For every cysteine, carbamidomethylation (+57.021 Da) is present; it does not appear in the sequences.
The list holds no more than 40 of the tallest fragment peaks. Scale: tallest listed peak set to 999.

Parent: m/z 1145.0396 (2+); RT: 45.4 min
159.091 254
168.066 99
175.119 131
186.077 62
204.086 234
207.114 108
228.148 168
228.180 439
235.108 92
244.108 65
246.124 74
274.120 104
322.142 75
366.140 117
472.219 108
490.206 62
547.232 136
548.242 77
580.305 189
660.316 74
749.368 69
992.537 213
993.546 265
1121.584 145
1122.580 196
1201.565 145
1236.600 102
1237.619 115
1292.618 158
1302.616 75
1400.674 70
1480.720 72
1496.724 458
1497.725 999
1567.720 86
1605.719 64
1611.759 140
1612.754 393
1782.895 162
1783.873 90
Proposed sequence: SFSWGIDPYDEPTTIYIER
Confidence: high
Other contenders: none found
Molecular formula: C106H149N23O34
Calculated monoisotopic mass: 2288.0637 Da
Precursor error: +0.4 ppm
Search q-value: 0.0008
Protein: Sortilin-related receptor (SORL1, A0A3Q2H916)
Protein positions: 247-265
Protein's organism: Equus caballus
Measured neutral mass: 2288.065 Da
Residues the ladder does not order: S1-F2, W4-I6, P8-Y9, P12-I15, Y16-E18
Peak assignments: 159.09 -> imm. W | 175.12 -> y1 | 207.11 -> a2 | 235.11 -> b2 | 322.14 -> b3 | 472.22 -> internal WGID | 490.21 -> b4-H2O | 547.23 -> b5-H2O | 580.31 -> y4 | 660.32 -> b6-H2O | 992.54 -> y8 | 993.55 -> y8 M+1 | 1121.58 -> y9 | 1122.58 -> y9 M+1 | 1236.60 -> y10 | 1496.72 -> y12 | 1611.76 -> y13

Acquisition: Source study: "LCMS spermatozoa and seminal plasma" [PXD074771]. The sample derives from Equus caballus. Cleaved with trypsin. The spectra come from Q Exactive HF, and fragmentation was by HCD.